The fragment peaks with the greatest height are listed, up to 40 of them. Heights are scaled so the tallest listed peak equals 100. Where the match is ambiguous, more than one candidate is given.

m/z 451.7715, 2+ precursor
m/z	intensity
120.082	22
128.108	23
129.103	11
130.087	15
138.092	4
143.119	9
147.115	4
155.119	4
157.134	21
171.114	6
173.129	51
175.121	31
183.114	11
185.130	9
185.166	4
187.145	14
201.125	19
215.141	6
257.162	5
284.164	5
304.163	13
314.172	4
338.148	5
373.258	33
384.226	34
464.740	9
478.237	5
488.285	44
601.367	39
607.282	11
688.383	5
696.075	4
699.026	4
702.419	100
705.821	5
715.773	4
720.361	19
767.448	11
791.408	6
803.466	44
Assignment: VTTLDVVR (0.99)
PTMs: none
Elemental formula: C39H71N11O13
Calculated mass: 901.5233 Da
Error: +5.7 ppm
Intensity explained: 60%
Measured neutral mass: 901.528 Da
Specificity: one end was not made by the enzyme
Residues whose order the peaks leave open: none
Annotation:
mz,ion
175.12,y(1)
373.26,y(3)
488.29,y(4)
601.37,y(5)
702.42,y(6)
803.47,y(7)
201.13,b(2)
257.16,y(2)-17
183.11,b(2)-18
284.16,b(3)-18
173.13,a(2)
187.15,internal-TL-28
215.14,internal-TL
314.17,internal-DVV

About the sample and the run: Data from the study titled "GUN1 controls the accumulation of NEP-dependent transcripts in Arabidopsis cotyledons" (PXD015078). The sample is from Arabidopsis thaliana. The sample: strain: Col-0; genotype: wild type; material: seedlings (cotyledons); treatment: lincomycin; time: 6 days after sowing; extract: soluble protein fraction. Proteins were subjected to digestion with trypsin. Measured on Q Exactive.